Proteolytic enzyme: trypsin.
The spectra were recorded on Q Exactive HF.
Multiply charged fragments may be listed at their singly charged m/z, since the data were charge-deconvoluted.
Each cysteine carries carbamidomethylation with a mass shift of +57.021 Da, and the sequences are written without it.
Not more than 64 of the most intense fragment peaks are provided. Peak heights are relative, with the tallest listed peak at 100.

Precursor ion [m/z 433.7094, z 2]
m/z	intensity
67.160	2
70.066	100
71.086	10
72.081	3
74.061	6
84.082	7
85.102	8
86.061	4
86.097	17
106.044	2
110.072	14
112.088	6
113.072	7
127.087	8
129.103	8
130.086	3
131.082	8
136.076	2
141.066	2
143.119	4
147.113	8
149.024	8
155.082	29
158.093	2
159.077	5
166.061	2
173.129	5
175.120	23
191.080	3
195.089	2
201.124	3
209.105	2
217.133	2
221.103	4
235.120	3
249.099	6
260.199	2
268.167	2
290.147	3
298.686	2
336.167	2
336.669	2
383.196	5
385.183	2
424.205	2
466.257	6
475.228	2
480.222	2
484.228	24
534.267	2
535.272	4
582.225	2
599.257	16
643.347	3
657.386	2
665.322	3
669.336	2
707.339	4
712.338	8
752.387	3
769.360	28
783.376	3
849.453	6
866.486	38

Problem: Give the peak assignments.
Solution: y1 (175.120); y2 (290.147); y4 (484.228); y5 (599.257); y6 (712.338); y7 (769.360); y7^2 (385.183); b2 (155.082); b3 (268.167); b4 (383.196); y1-NH3 (158.093); y5-NH3 (582.225); a2 (127.087); internal GH (195.089); imm. P (70.066); imm. L/I (86.097); imm. H (110.072); imm. R-NH3 (112.088)

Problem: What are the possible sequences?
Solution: PGLDGHDR (0.99)

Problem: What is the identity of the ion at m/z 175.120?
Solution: m/z 175.120 = y1; the last residue (R), charge 1+.

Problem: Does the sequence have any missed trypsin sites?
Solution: Zero missed sites.

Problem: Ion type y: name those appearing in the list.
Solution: y1, y2, y4, y5, y6 and y7.

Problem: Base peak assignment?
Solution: The annotation at m/z 70.066 is imm. P, which stands for the immonium ion of proline.